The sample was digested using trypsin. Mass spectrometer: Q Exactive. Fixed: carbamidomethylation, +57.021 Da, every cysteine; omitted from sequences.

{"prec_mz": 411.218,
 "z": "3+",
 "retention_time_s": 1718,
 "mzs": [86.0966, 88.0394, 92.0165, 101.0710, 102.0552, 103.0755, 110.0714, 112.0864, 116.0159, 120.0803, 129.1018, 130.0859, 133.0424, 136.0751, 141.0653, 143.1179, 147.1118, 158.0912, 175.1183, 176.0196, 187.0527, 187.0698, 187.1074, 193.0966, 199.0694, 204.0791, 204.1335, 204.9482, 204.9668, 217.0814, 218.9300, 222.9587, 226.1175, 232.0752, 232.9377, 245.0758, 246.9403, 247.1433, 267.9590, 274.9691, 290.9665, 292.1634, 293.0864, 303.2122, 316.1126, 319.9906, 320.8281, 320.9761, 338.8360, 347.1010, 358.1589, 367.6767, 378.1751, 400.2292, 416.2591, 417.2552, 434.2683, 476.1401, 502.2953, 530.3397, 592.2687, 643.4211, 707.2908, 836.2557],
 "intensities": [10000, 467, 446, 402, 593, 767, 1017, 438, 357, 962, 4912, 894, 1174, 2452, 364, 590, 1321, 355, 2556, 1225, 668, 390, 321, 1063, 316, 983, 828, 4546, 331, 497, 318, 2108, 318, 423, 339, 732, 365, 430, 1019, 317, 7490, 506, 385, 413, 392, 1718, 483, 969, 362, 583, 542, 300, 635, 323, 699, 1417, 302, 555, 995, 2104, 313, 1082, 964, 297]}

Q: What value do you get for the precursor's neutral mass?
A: 1230.632 Da, i.e. (m/z − 1.00728) × 3.

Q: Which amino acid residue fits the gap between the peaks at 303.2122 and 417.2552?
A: Measured gap 114.0430 versus residue mass 114.0429: a match to asparagine (N).

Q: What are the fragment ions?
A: 86.0966 Imm-L/I, 88.0394 Imm-D, 102.0552 Imm-E, 112.0864 Imm-R-NH3, 133.0424 a(1), 158.0912 y(1)-NH3, 175.1183 y(1), 204.0791 a(2), 232.0752 b(2), 303.2122 y(2), 316.1126 internal ADE, 347.1010 b(3), 358.1589 internal DEL, 400.2292 y(3)-NH3, 417.2552 y(3), 434.2683 y(7)-H2O++, 476.1401 b(4), 530.3397 y(4), 643.4211 y(5)

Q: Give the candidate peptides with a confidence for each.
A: CADELILNKR
ID confidence: confident, 99%